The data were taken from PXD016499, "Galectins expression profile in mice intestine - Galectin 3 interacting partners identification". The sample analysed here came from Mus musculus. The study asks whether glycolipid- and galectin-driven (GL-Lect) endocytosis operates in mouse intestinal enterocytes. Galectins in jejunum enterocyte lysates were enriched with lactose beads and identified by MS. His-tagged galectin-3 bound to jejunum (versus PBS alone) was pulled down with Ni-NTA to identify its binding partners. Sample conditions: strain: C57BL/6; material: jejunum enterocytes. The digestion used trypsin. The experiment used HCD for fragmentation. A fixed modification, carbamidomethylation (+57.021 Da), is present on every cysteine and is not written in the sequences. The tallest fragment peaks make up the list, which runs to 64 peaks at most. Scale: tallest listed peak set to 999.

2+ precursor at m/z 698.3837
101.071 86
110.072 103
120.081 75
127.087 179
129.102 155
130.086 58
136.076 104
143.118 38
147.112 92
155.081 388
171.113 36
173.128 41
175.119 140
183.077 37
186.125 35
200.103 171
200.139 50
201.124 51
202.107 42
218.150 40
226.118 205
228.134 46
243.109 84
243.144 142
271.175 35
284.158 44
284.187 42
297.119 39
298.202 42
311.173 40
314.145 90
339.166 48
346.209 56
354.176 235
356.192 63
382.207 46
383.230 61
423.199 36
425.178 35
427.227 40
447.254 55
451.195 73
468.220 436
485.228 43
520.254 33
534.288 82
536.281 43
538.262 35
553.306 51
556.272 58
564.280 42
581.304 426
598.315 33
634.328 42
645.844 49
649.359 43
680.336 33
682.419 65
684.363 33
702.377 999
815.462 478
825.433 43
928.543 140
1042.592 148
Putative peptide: (+26)-GAAQNIIPASTGAAK (prob. 90%)
Calculated mass: 1394.7518 Da | Intensity explained: 74% | Bond coverage: 11 of 14 | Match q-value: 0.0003 | Measured neutral mass: 1394.753 Da
What each peak is:
y1	147.112
y2	218.150
y4	346.209
y5	447.254
y6	534.288
y8	702.377
y9	815.462
y10	928.543
y11	1042.592
b2	155.081
b3	226.118
b4	354.176
b5	468.220
b6	581.304
y1-H2O	129.102
y1-NH3	130.086
y2-H2O	200.139
y2-NH3	201.124
y3-H2O	271.175
y8-H2O	684.363
b5-NH3	451.195
b6-NH3	564.280
a2	127.087
a6	553.306
internal AQ	200.103
internal NI	228.134
internal QN	243.109
internal AQN	314.145
internal QNI	356.192
internal AQNI	427.227
immonium Q	101.071